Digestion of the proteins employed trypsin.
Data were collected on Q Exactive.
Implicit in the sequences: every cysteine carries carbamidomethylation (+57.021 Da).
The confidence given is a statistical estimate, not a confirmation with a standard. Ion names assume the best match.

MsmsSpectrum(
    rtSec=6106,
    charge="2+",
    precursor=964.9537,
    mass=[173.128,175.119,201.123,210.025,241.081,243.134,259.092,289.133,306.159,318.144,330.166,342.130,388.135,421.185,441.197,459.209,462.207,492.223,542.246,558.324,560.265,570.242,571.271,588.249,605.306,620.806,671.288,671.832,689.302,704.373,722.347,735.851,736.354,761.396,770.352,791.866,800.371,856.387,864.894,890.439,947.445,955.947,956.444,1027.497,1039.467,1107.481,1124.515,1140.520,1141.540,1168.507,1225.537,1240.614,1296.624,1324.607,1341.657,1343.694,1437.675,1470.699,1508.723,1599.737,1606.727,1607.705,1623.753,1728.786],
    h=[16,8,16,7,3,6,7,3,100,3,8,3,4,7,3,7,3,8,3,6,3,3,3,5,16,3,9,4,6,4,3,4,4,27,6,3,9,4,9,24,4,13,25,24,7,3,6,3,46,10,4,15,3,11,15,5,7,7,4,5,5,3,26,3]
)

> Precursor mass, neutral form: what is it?
Mass (neutral) 1927.893 Da, computed as (m/z − 1.00728) × 2.

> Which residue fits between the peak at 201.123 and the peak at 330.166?
The gap equals 129.043 and corresponds to glutamate (E), which has a residue mass of 129.043.

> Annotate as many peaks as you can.
y1 175.119 | y2 306.159 | y3 421.185 | y4 492.223 | y5 605.306 | y6 704.373 | y7 761.396 | y8 890.439 | y9 1027.497 | y10 1141.540 | y10^2+ 571.271 | y11 1240.614 | y11^2+ 620.806 | y12 1341.657 | y13 1470.699 | y13^2+ 735.851 | y14 1599.737 | y14^2+ 800.371 | y15 1728.786 | y15^2+ 864.894 | b2 201.123 | b3 330.166 | b4 459.209 | b5 588.249 | b6 689.302 | b9 1039.467 | b10 1168.507 | b11 1225.537 | b12 1324.607 | b13 1437.675 | b14 1508.723 | b15 1623.753 | y2-NH3 289.133 | y10-NH3 1124.515 | y14-NH3^2+ 791.866 | y15-NH3^2+ 856.387 | b4-H2O 441.197 | b5-H2O 570.242 | b6-H2O 671.288 | b7-H2O 770.352 | b15-NH3 1606.727 | a2 173.128 | a10 1140.520 | parent-H2O^2+ 955.947 | parent-NH3^2+ 956.444 | int(EE-H2O) 241.081 | int(LE) 243.134 | int(EE) 259.092 | int(EEE) 388.135 | y13^2+ iso1 736.354

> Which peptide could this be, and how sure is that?
SLEEETVNHEGVLADMR
Certainty: 99%

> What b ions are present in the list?
b2, b3, b4, b5, b6, b9, b10, b11, b12, b13, b14 and b15.

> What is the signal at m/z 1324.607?
The peak at m/z 1324.607 belongs to b12, i.e. the first 12 residues (SLEEETVNHEGV), charge 1+.

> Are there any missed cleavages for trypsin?
Missed cleavages: none.

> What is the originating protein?
Myosin heavy chain, non-muscle (zip, Q99323), residues 1266 to 1282 (other genes whose proteins hold it: 1).